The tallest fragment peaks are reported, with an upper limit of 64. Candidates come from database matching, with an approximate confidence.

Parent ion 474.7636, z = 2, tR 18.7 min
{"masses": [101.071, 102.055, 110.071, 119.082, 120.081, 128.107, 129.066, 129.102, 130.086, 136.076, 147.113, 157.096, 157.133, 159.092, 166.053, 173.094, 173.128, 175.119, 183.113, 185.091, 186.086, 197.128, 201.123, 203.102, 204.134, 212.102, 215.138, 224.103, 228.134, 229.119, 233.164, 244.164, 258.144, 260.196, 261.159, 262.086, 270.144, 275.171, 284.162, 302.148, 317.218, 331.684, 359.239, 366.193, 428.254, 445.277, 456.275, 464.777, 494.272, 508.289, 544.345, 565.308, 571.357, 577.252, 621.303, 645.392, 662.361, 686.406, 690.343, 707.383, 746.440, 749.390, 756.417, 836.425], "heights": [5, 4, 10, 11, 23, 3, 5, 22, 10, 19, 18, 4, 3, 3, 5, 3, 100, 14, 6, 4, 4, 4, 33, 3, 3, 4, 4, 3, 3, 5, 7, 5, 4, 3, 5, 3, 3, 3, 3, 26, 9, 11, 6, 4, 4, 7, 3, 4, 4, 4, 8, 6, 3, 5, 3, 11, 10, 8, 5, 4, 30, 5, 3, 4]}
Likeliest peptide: EM(ox)KVQGLK - 80%
Observed mass: 947.513 Da
Annotation: {"101.071": "imm Q", "102.055": "a1", "129.102": "y1-H2O", "130.086": "y1-NH3", "147.113": "y1", "260.196": "y2", "317.218": "y3", "428.254": "y4-NH3", "445.277": "y4", "544.345": "y5"}

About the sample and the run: The material is from Arabidopsis thaliana. Experimental condition: material: anthers; time: flower stage 12-15; genotype: wild type; extract: anti-FLAG immunoprecipitation. The peptides result from digestion with trypsin. Spectra were acquired by HCD fragmentation; the instrument was LTQ.